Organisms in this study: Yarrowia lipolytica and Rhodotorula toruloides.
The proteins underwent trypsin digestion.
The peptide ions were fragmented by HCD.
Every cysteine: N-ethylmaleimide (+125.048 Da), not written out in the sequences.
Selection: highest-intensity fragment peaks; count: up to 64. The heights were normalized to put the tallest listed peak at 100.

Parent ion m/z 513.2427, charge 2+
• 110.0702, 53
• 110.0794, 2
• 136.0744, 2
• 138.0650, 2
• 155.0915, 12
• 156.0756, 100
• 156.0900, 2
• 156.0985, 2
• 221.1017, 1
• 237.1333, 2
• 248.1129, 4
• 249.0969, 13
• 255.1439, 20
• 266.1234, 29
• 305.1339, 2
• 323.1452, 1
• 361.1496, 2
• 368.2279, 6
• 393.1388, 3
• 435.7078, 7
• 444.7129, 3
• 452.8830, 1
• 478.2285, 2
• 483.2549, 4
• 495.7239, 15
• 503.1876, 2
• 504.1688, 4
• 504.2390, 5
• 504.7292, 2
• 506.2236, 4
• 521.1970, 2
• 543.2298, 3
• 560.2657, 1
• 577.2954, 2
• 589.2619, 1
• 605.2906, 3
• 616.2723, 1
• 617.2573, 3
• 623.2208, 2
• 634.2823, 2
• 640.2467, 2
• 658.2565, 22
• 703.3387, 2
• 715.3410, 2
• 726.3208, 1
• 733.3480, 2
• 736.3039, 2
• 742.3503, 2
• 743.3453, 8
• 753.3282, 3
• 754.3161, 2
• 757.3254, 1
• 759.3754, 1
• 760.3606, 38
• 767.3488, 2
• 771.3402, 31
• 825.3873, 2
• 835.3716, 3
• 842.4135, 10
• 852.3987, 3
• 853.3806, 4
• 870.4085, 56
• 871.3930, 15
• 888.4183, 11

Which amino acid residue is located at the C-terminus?
Histidine, written H.

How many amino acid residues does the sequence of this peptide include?
Residue count: 9.

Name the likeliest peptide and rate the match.
HQGGYDIVH
Posterior probability: 99%

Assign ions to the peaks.
110.0702: H immonium | 136.0744: Y immonium | 138.0650: y1-H2O | 156.0756: y1 | 237.1333: y2-H2O | 248.1129: b2-H2O | 249.0969: b2-NH3 | 255.1439: y2 | 266.1234: b2 | 305.1339: b3-H2O | 323.1452: b3 | 368.2279: y3 | 393.1388: internal GGYD | 435.7078: b8²⁺ | 444.7129: y8²⁺ | 483.2549: y4 | 504.2390: parent-H2O²⁺ | 504.7292: parent-NH3²⁺ | 543.2298: b5 | 640.2467: b6-H2O | 658.2565: b6 | 703.3387: y6 | 742.3503: y7-H2O | 743.3453: a7 | 753.3282: b7-H2O | 754.3161: b7-NH3 | 760.3606: y7 | 771.3402: b7 | 842.4135: a8 | 852.3987: b8-H2O | 853.3806: b8-NH3 | 870.4085: b8 | 871.3930: y8-NH3 | 888.4183: y8

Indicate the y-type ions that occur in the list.
y1, y2, y3, y4, y6, y7 and y8.

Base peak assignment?
m/z 156.0756 = y1; the last residue (H), charge 1+.

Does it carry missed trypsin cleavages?
None were missed.

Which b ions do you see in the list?
b2, b3, b5, b6, b7 and b8.